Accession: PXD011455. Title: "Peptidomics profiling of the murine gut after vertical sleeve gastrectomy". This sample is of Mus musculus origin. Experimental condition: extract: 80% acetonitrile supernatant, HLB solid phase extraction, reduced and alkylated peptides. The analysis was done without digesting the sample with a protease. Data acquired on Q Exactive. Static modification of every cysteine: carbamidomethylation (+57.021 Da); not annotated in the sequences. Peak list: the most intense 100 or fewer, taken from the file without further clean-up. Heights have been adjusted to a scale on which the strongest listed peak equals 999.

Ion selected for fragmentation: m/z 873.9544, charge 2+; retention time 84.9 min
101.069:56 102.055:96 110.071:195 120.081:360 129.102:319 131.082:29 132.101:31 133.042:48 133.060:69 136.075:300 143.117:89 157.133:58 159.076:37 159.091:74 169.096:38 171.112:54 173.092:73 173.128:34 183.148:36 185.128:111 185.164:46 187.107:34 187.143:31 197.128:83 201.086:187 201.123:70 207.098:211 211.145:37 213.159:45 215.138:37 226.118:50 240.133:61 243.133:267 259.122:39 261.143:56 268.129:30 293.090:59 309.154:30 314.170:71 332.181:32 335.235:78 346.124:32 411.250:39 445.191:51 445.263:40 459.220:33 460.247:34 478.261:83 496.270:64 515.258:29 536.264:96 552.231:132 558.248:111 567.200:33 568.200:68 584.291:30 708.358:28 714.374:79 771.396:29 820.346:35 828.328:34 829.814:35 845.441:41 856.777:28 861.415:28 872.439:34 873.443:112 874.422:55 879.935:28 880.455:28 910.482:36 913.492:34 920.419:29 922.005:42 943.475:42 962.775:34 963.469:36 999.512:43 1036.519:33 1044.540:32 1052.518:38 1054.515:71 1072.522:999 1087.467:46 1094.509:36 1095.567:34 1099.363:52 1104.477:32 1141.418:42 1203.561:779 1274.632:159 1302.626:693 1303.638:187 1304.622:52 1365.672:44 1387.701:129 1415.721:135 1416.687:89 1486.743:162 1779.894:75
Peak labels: 132.101 y1; 261.143 y2; 332.181 y3; 445.263 y4; 346.124 b3; 445.191 b4; 714.374 b6; 771.396 b7; 943.475 b9; 1072.522 b10; 1203.561 b11; 1302.626 b12; 1415.721 b13; 708.358 b13^2+; 1486.743 b14; 243.133 y2-H2O; 314.170 y3-H2O; 1054.515 b10-H2O; 102.055 a1; 1274.632 a12; 131.082 int(GT-CO); 157.133 int(LA-CO); 159.076 int(GT); 173.092 int(TA); 185.128 int(LA); 185.164 int(VI-CO); 201.086 int(AE); 213.159 int(VI); 1303.638 b12 iso1
Possible identities:
* (+42.01)-SSEVIRGTAEMVLAEL (99%)
Modified residues: acetylation on the N-terminus
Formula: C74H127N19O27S
Calculated monoisotopic mass: 1745.8870 Da
Matched intensity: 50%
Bond coverage: 11 of 15
Protein: Asparagine--tRNA ligase, cytoplasmic (Nars1, Q8BP47)
Observed mass: 1745.894 Da